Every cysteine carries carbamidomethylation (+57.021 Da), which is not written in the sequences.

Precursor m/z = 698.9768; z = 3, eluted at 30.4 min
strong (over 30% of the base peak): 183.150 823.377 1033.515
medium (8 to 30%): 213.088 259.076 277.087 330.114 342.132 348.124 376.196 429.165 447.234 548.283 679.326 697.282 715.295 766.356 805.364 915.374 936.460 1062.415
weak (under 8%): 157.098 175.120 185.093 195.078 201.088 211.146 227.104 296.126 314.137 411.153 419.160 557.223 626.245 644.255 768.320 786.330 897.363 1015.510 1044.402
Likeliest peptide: SPEDSQAAEM[Oxidation]PIGSMTASNR, 98%
Modified residues: oxidation on M10
Formula: C82H135N25O35S2
Precursor error: +4.4 ppm
Order not shown by the fragments: S1-P2, S5-Q6, S18-N19
What each peak is:
  175.12 y1 +R
  376.20 y3 +SN
  447.23 y4 +A
  548.28 y5 +T
  679.33 y6 +M
  766.36 y7 +S
  823.38 y8 +G
  936.46 y9 +I
  1033.52 y10 +P
  185.09 b2 +SP
  314.14 b3 +E
  429.17 b4 +D
  644.26 b6 +SQ
  715.30 b7 +A
  786.33 b8 +A
  915.37 b9 +E
  1062.42 b10 +M[Oxidation]
  805.36 y8-H2O
  1015.51 y10-H2O
  296.13 b3-H2O
  411.15 b4-H2O
  626.25 b6-H2O
  697.28 b7-H2O
  768.32 b8-H2O
  897.36 b9-H2O
  1044.40 b10-H2O
  157.10 a2
  183.15 int. PI-CO
  201.09 int. AE
  211.15 int. PI
  227.10 int. PE
  259.08 int. EM[Oxidation]-H2O
  277.09 int. EM[Oxidation]
  330.11 int. AEM[Oxidation]-H2O
  342.13 int. PED
  348.12 int. AEM[Oxidation]
  419.16 int. AAEM[Oxidation]
  557.22 int. PEDSQ

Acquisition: The sample was obtained from Homo sapiens. Digestion protease: trypsin. Fragmentation technique: HCD.